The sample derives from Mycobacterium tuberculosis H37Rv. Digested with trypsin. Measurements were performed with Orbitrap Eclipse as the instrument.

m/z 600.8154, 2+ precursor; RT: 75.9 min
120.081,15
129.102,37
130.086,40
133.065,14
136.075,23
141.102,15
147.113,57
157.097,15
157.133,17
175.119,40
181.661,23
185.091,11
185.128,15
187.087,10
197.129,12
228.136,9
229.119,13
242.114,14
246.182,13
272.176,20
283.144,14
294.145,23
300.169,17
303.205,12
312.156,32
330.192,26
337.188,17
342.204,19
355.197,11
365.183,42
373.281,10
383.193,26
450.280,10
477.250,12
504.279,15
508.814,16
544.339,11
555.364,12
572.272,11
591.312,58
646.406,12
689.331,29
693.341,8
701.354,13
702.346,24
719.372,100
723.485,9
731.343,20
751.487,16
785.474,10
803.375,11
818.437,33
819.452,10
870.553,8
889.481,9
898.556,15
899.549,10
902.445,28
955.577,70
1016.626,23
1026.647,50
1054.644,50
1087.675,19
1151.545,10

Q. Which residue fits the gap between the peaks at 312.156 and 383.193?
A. Gap: 71.037 | Match: alanine (A) | Residue mass: 71.037

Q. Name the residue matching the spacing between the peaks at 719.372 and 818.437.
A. The step is 99.065; valine (V) has residue mass 99.068 and matches it.

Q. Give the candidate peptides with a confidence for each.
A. (pyro)-QISAVQSSLER
Assignment confidence: very strong, 99%

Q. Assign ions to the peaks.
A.
175.119: y(1)
504.279: y(4)
591.312: y(5)
719.372: y(6)
818.437: y(7)
889.481: y(8)
312.156: b(3)
383.193: b(4)
701.354: y(6)-H2O
702.346: y(6)-NH3
294.145: b(3)-H2O
365.183: b(4)-H2O
197.129: a(2)
355.197: a(4)
Probable co-eluting peptide: LATLRPVFGVK, charge 2, m/z 600.88; its peaks: y(1) 147.113, b(2) 185.128, y(2) 246.182, y(3) 303.205, b(5) 555.364, b(7) 751.487, b(8) 898.556, b(9) 955.577, y(9) 1016.626, b(10) 1054.644